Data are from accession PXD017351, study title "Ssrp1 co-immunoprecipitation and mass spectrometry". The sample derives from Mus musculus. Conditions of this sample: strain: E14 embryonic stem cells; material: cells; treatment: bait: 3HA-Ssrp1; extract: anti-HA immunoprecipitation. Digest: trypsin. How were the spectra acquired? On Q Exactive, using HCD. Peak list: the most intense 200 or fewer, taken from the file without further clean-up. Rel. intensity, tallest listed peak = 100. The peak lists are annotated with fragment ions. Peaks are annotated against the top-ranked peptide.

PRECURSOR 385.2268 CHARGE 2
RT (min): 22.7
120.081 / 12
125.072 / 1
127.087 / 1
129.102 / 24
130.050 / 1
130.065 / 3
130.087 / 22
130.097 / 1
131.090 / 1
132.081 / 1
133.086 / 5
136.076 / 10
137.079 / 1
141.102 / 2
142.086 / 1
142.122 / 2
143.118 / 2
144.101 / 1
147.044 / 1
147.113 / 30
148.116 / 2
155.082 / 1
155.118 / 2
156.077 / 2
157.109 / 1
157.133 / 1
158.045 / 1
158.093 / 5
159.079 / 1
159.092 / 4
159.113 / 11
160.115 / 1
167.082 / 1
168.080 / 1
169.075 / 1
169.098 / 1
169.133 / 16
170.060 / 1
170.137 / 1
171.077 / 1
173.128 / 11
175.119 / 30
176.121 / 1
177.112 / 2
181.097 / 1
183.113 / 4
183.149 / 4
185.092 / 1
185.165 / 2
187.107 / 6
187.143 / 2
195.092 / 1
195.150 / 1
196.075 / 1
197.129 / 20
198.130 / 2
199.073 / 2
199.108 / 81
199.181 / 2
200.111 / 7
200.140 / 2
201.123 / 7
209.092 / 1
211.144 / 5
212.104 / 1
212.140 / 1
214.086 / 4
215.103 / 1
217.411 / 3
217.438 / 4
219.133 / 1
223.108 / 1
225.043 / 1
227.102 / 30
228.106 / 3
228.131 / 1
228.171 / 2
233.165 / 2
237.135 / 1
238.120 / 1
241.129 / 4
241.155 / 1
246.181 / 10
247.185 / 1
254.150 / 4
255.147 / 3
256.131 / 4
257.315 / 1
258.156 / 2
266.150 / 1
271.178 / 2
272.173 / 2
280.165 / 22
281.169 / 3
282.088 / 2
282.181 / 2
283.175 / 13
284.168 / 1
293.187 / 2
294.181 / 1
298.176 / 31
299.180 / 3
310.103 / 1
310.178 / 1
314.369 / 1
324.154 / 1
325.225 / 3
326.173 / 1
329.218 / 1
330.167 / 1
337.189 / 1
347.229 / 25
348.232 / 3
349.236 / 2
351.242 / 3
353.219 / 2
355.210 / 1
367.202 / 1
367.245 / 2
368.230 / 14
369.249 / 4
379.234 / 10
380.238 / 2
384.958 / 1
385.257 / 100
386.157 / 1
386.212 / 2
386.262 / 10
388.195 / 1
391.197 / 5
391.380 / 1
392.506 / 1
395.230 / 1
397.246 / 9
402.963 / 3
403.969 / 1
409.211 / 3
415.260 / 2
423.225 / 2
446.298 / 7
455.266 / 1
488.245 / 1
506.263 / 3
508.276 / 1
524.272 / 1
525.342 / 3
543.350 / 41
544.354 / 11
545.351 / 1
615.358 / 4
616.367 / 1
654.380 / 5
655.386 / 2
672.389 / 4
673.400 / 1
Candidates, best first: unknown
Observed mass: 768.439 Da